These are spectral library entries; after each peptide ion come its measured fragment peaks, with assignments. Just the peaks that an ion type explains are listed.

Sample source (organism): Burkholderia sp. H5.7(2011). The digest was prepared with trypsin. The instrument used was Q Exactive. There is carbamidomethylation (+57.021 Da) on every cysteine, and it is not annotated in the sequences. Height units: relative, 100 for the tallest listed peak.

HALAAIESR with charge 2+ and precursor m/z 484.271
84.04, int 2 [immonium E-18]
86.10, int 25 [immonium L/I]
102.06, int 1 [immonium E]
110.07, int 100 [immonium H]
112.09, int 2 [immonium R-17]
157.13, int 2 [int. AL-28]
158.09, int 2 [y_1-17]
175.12, int 17 [y_1]
181.11, int 40 [a_2]
185.13, int 5 [int. AL]
209.10, int 87 [b_2]
245.12, int 2 [y_2-17]
256.17, int 4 [int. ALA]
262.15, int 25 [y_2]
304.18, int 22 [b_3-18]
322.19, int 8 [b_3]
391.19, int 2 [y_3]
393.22, int 2 [b_4]
475.27, int 10 [precursor-18^2]
475.76, int 5 [precursor-17^2]
487.25, int 2 [y_4-17]
504.28, int 2 [y_4]
575.32, int 12 [y_5]
646.35, int 36 [y_6]
706.38, int 2 [b_7]
759.44, int 75 [y_7]
830.47, int 49 [y_8]
Conf.: 99%

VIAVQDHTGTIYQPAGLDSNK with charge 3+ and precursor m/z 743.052
185.16, int 48 [a_2]
213.16, int 27 [b_2]
284.20, int 15 [b_3]
292.13, int 10 [int. YQ]
348.19, int 12 [y_3]
401.21, int 13 [y_8^2]
454.23, int 7 [int. PAGLD]
463.21, int 9 [y_4]
633.32, int 18 [y_6]
704.35, int 10 [y_7]
801.41, int 100 [y_8]
912.43, int 11 [y_9-17]
999.48, int 3 [y_19-17^2]
1004.52, int 12 [b_10-18]
1007.99, int 7 [y_19^2]
1008.49, int 10 [y_19^2 isotope]
1022.52, int 15 [b_10]
1092.53, int 8 [y_10]
1117.60, int 10 [b_11-18]
1135.60, int 10 [b_11]
1298.66, int 8 [b_12]
Conf.: 99%